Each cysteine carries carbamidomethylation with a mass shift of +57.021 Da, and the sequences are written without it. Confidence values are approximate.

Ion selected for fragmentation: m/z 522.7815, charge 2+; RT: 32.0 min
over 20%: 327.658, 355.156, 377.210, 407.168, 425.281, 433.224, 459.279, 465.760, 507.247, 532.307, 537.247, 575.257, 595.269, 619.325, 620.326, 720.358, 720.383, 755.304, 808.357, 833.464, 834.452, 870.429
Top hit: NPLTLEETK (confidence 99%)
Precursor error: -1.4 ppm
Matched intensity: 23%
Bond coverage: 5 of 8
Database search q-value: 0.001
Organism: Flavobacterium johnsoniae
Observed mass: 1043.548 Da
Residues whose order the peaks leave open: L5-E6, E7-K9
Interpreted peaks: 377.21 -> y3; 465.76 -> y8²⁺; 619.33 -> y5; 720.38 -> y6; 833.46 -> y7

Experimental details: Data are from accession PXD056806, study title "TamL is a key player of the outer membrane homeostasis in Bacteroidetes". The sample material stems from Flavobacterium johnsoniae. Recorded for this sample: medium: CYE medium. Enzyme: trypsin. The mass spectrometer was timsTOF Pro.